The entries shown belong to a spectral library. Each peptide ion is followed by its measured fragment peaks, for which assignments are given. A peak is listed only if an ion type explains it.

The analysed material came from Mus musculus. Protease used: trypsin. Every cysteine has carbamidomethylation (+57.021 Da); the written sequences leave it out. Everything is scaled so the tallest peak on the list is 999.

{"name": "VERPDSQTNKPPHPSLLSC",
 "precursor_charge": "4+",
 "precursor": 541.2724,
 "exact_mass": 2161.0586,
 "m_z": [101.071,110.071,133.043,179.048,201.123,248.068,266.080,280.164,298.175,385.218,496.247,557.613,595.305,597.297,684.330,735.358,743.872,812.384,892.453,913.432,1027.474,1155.578],
 "RelativeIntensity": [253,355,444,999,134,73,299,94,83,64,138,294,59,158,66,116,667,122,107,62,109,60],
 "annotation": ["imm Q","imm H","imm C(cam)","y1","a2","y2-H2O","y2","int PSL-H2O","int PSL","b3","b13³⁺","b15³⁺","b16³⁺","b5","b6","b13-NH3²⁺","b13²⁺","b7","b16²⁺","b8","b9","b10"]}
Match probability: 0.99

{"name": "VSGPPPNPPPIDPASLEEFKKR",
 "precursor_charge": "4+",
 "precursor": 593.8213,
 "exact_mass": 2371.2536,
 "m_z": [120.081,159.113,175.119,187.107,309.156,326.172,406.207,423.224,520.276,542.968,575.317,602.839,649.327,660.351,678.037,707.416,765.419,813.945,836.459,862.471,1036.581,1204.674],
 "RelativeIntensity": [478,245,826,184,296,165,337,344,408,446,369,565,350,212,155,221,581,999,158,678,157,606],
 "annotation": ["imm F","a2","y1","b2","int PPN","int PID","int PPPN","int PPID","int PPPID","y14³⁺","y15³⁺","y10²⁺","b7","y11²⁺","y18³⁺","y5","y13²⁺","y14²⁺","y6","y15²⁺","y8","y10"]}
Match probability: 0.99

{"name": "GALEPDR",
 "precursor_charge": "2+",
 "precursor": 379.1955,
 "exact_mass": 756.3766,
 "m_z": [101.071,102.055,129.066,157.134,158.092,175.119,185.128,213.087,215.139,242.150,243.133,273.119,315.169,370.171,387.198,498.230,516.241,629.325],
 "RelativeIntensity": [226,46,152,43,34,453,23,30,189,128,165,24,40,74,999,122,293,285],
 "annotation": ["a2","imm E","b2","int AL-CO","y1-NH3","y1","int AL","int PD","int LE-CO","b3","int LE","y2-NH3","y5²⁺","y3-NH3","y3","y4-H2O","y4","y5"]}
Match probability: 0.85

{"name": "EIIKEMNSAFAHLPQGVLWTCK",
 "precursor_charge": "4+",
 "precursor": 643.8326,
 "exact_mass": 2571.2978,
 "m_z": [101.071,102.055,104.053,110.072,120.081,129.102,130.086,147.113,159.091,209.103,215.139,226.119,242.186,243.133,251.150,262.085,272.174,283.139,289.128,300.171,307.143,322.186,356.171,382.210,408.191,469.255,544.778,576.255,594.269,595.348,677.335,686.336,707.353,726.382,733.872,734.377,742.879,778.904,840.430,858.435,863.443,874.937,1088.554,1201.638,1466.751],
 "RelativeIntensity": [84,87,107,707,421,674,100,194,355,111,592,149,126,196,137,106,100,290,155,130,682,123,431,132,873,228,140,117,999,130,195,148,936,186,127,162,93,116,119,102,284,98,748,112,145],
 "annotation": ["imm Q","a1","imm M","imm H","imm F","y1-H2O","y1-NH3","y1","imm W","int AH","a2","int PQ","int IK","b2","int HL","int TC","int LW-CO","int PQG","y4-NH3²⁺","int LW","y2","int AHL","int FAH","int PQGV","y3","int FAHL","y9²⁺","y4-H2O","y4","b5-H2O","b12-H2O²⁺","b12²⁺","y5","b6-H2O","b13-H2O²⁺","b13-H2O²⁺+i","b13²⁺","y13²⁺","b7-H2O","b7","y7","b16-H2O²⁺","y9","y10","b13-H2O"]}
Match probability: 0.99

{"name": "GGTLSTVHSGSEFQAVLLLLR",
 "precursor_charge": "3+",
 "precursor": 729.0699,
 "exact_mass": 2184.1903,
 "m_z": [101.071,110.071,120.081,175.119,185.165,187.144,188.103,198.087,199.180,213.159,215.139,216.098,225.099,227.176,271.176,276.134,288.203,301.186,311.170,329.183,398.203,401.286,425.214,514.371,548.257,621.792,627.454,685.823,694.824,721.335,721.836,726.522,753.381,776.440,776.932,785.446,797.559,840.420,908.593,920.509,925.617,929.013,984.479,1072.686,1095.503,1113.516,1242.574,1260.587,1345.786,1432.809],
 "RelativeIntensity": [148,145,625,274,40,75,69,117,43,39,41,304,58,85,72,132,168,94,133,52,46,316,76,578,59,53,950,65,51,74,77,772,49,46,66,79,999,43,91,68,337,133,43,76,134,252,43,146,75,109],
 "annotation": ["imm Q","imm H","imm F","y1","int VL-CO","int TL-CO","a3","b3-H2O","int LL-CO","int VL","int TL","b3","int HS","int LL","y2-NH3","int FQ","y2","a4","b4-H2O","b4","b5-H2O","y3","int STVH","y4","b12-H2O²⁺","b13-H2O²⁺","y5","b14-H2O²⁺","b14²⁺","b15-H2O²⁺","b15-NH3²⁺","y6","b8","y14-H2O²⁺","y14-NH3²⁺","y14²⁺","y7","b9","y8-NH3","y17-NH3²⁺","y8","y17²⁺","b11","y9","b12-H2O","b12","b13-H2O","b13","y12","y13"]}
Match probability: 0.99